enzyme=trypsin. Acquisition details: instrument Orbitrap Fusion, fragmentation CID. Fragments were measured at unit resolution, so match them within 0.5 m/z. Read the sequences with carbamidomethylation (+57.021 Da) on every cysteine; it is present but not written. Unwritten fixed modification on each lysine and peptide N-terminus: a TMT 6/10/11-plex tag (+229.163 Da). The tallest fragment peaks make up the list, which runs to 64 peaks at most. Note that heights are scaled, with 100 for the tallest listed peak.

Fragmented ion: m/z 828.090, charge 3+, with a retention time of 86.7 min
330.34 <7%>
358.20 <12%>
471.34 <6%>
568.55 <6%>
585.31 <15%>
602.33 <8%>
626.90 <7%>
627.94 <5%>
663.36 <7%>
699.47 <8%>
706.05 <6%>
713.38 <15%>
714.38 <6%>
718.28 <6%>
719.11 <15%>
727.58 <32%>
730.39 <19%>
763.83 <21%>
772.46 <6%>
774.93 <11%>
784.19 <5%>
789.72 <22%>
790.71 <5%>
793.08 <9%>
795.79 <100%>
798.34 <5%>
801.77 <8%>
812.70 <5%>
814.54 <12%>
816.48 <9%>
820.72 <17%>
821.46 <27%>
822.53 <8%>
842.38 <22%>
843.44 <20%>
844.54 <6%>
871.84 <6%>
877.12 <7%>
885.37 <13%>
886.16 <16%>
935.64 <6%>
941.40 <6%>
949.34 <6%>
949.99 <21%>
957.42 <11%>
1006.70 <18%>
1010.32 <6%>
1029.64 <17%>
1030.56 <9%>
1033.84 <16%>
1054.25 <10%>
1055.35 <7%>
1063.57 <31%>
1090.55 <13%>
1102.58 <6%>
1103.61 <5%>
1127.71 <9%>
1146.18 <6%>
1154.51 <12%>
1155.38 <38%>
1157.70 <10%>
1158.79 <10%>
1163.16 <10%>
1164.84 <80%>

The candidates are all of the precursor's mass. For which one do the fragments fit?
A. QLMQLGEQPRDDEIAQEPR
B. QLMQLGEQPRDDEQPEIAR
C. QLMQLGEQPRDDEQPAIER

It's C: QLMQLGEQPRDDEQPAIER.

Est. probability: 99%
What each peak is: b1+ (358.20) | b2+ (471.34) | y5+ (585.31) | b3+ (602.33) | y11++ (663.36) | b10++ (706.05) | y6+ (713.38) | y6+ 13C (714.38) | y12++ (727.58) | b4+ (730.39) | b11++ (763.83) | y14++ or b12++ (820.72) | y7+ (842.38) | b13++ (885.37) | y8+ (957.42) | y17++ (1006.70) | b7+ (1029.64) | b7+ 13C (1030.56) | b16++ (1033.84) | b17++ (1090.55) | b18++ (1154.51) | b8+ (1157.70)